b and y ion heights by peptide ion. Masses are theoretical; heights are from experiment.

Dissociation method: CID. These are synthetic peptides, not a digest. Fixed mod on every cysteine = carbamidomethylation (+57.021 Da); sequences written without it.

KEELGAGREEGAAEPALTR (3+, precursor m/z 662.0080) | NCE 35
(194.097,0.1) b3 2+
(195.129,0.5) y3 2+
(258.145,2.8) b2
(276.167,0.9) y2
(279.150,2.6) b5 2+
(279.174,2.6) y5 2+
(314.669,0.1) b6 2+
(343.179,0.4) b7 2+
(379.214,0.1) y7 2+
(387.187,2.0) b3
(389.251,1.0) y3
(414.732,0.2) y8 2+
(421.230,1.2) b8 2+
(443.243,0.2) y9 2+
(460.288,1.8) y4
(485.751,1.2) b9 2+
(500.271,3.2) b4
(557.293,40.0) b5
(557.341,40.0) y5
(572.286,0.5) y11 2+
(578.783,1.5) b11 2+
(614.302,3.6) b12 2+
(628.330,2.5) b6
(650.336,7.5) y12 2+
(678.847,13.0) y13 2+
(685.352,0.6) b7
(686.383,6.4) y6
(714.342,25.1) b14 2+
(714.365,25.1) y14 2+
(742.876,44.9) y15 2+
(757.420,8.1) y7
(762.868,1.1) b15 2+
(799.418,58.3) y16 2+
(828.457,2.1) y8
(841.453,1.4) b8
(854.929,16.4) b17 2+
(863.940,100.0) y17 2+
(885.479,10.5) y9
(905.453,2.7) b18 2+
(928.461,74.1) y18 2+
(970.495,0.9) b9
(1014.521,2.1) y10
(1099.538,1.1) b10
(1143.564,1.5) y11
(1156.559,0.3) b11
(1227.596,0.5) b12
(1298.634,0.4) b13
(1299.665,2.2) y12
(1356.687,0.1) y13
(1427.676,0.9) b14
(1427.724,0.9) y14
(1484.745,0.1) y15
(1524.729,0.1) b15
(1597.829,0.1) y16

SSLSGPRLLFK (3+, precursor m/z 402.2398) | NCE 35
(147.113,7.4) y1
(175.071,12.1) b2
(288.155,1.3) b3
(294.181,0.3) y2
(338.729,1.3) y5 2+
(343.185,0.2) b7 2+
(375.187,2.1) b4
(387.255,2.7) y6 2+
(399.727,0.1) b8 2+
(407.265,0.1) y3
(415.766,11.0) y7 2+
(432.209,0.2) b5
(456.269,0.5) b9 2+
(459.282,48.9) y8 2+
(515.824,100.0) y9 2+
(520.349,0.3) y4
(529.262,0.7) b6
(559.340,18.7) y10 2+
(676.450,0.1) y5
(685.363,0.1) b7
(773.503,0.1) y6
(798.447,0.1) b8
(830.525,0.1) y7
(911.531,0.1) b9
(917.557,0.1) y8

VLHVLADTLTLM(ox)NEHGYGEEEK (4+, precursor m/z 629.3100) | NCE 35
(213.160,0.8) b2
(267.624,0.8) y4 2+
(276.155,1.7) y2
(296.135,0.1) y5 2+
(317.208,0.1) b6 2+
(350.219,1.9) b3
(374.721,1.5) b7 2+
(405.198,0.4) y3
(406.177,0.1) y7 2+
(425.245,5.1) b8 2+
(446.847,0.7) y11 3+
(449.287,1.7) b4
(474.707,1.5) y8 2+
(481.787,16.2) b9 2+
(484.542,5.0) y12 3+
(532.311,9.7) b10 2+
(534.241,0.9) y4
(539.228,1.1) y9 2+
(555.919,8.4) y14 3+
(562.371,3.4) b5
(587.638,0.8) b16 3+
(589.602,6.2) y15 3+
(596.249,4.0) y10 2+
(633.408,0.8) b6
(651.623,0.5) y17 3+
(661.000,1.0) b18 3+
(662.371,1.1) b12 2+
(669.767,22.1) y11 2+
(689.318,0.2) y18 3+
(719.392,0.8) b13 2+
(722.340,1.9) y19 3+
(726.309,28.7) y12 2+
(748.435,5.5) b7
(768.027,0.8) y20 3+
(776.833,100.0) y13 2+
(783.913,1.2) b14 2+
(790.042,0.3) b21 3+
(805.721,0.8) y21 3+
(811.347,1.9) y7
(833.375,4.1) y14 2+
(849.483,11.8) b8
(852.443,0.8) b15 2+
(883.899,1.0) y15 2+
(941.412,0.3) y16 2+
(948.406,0.3) y8
(962.485,3.4) b17 2+
(962.567,3.4) b9
(990.996,1.5) b18 2+
(1033.473,0.1) y18 2+
(1063.615,1.1) b10
(1083.007,0.1) y19 2+
(1120.039,0.2) b20 2+
(1176.699,0.1) b11
(1191.491,0.1) y10

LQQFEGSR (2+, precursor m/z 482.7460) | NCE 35
(175.119,1.0) y1
(224.611,0.4) y4 2+
(242.150,35.5) b2
(262.151,1.2) y2
(319.172,9.6) y3
(362.175,2.0) y6 2+
(370.208,9.3) b3
(426.204,8.7) y7 2+
(448.215,8.7) y4
(517.277,3.8) b4
(595.283,27.4) y5
(646.320,4.0) b5
(703.341,0.8) b6
(723.342,100.0) y6
(790.373,0.9) b7
(851.401,1.1) y7

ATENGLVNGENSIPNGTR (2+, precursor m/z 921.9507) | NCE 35
(276.167,0.2) y2
(333.188,1.2) y3
(416.178,0.5) b4
(447.231,0.6) y4
(473.199,0.2) b5
(494.246,0.1) y9 2+
(522.757,0.1) y10 2+
(544.284,100.0) y5
(579.779,0.2) y11 2+
(586.283,0.9) b6
(657.368,4.9) y6
(685.352,3.6) b7
(714.365,0.3) y14 2+
(744.400,3.7) y7
(771.387,2.1) y15 2+
(799.394,1.9) b8
(856.416,0.6) b9
(858.443,6.1) y8
(886.432,0.8) y17 2+
(985.458,1.4) b10
(987.485,1.7) y9
(1044.507,6.1) y10
(1099.501,1.0) b11
(1158.550,9.4) y11
(1186.533,1.8) b12
(1257.618,4.1) y12
(1299.618,18.1) b13
(1370.702,0.4) y13
(1396.670,0.2) b14
(1427.724,0.7) y14
(1510.713,0.6) b15
(1567.735,0.2) b16
(1668.782,0.5) b17
(1670.809,0.7) y16

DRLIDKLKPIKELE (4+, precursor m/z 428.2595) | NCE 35
(148.060,10.5) y1
(193.113,0.1) b3 2+
(247.813,0.1) b6 3+
(249.655,0.4) b4 2+
(261.145,1.9) y2
(272.135,4.9) b2
(285.508,0.5) b7 3+
(286.176,0.4) y7 3+
(307.169,0.7) b5 2+
(316.187,1.3) y5 2+
(328.206,1.1) b8 3+
(364.713,13.4) y6 2+
(366.569,13.8) y9 3+
(371.216,5.4) b6 2+
(385.219,25.2) b3
(390.187,6.9) y3
(398.252,3.8) b10 3+
(404.911,7.2) y10 3+
(440.950,5.3) b11 3+
(442.606,1.0) y11 3+
(480.301,1.5) y12 3+
(483.964,16.5) b12 3+
(485.303,6.7) y8 2+
(491.806,12.4) b8 2+
(498.303,9.3) b4
(518.282,8.8) y4
(521.659,100.0) b13 3+
(532.335,1.4) y13 3+
(540.332,3.4) b9 2+
(549.350,8.8) y9 2+
(596.874,4.9) b10 2+
(606.864,11.8) y10 2+
(613.330,16.9) b5
(631.366,3.0) y5
(660.922,4.2) b11 2+
(663.406,0.7) y11 2+
(719.948,0.3) y12 2+
(725.443,6.7) b12 2+
(728.419,6.7) y6
(741.425,4.2) b6
(797.998,0.1) y13 2+
(854.509,3.0) b7
(856.514,1.1) y7
(969.598,0.3) y8
(982.604,0.6) b8

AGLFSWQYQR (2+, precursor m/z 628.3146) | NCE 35
(175.119,0.1) y1
(242.150,12.4) b3
(303.178,12.5) y2
(389.218,12.5) b4
(390.693,0.5) y5 2+
(434.209,0.8) y6 2+
(466.241,44.5) y3
(476.250,17.2) b5
(507.743,40.3) y7 2+
(564.285,23.9) y8 2+
(594.299,44.6) y4
(662.330,6.6) b6
(780.379,54.3) y5
(790.388,17.5) b7
(867.411,100.0) y6
(953.452,11.4) b8
(1014.479,28.8) y7
(1081.510,13.3) b9
(1127.563,1.6) y8
(1184.585,0.2) y9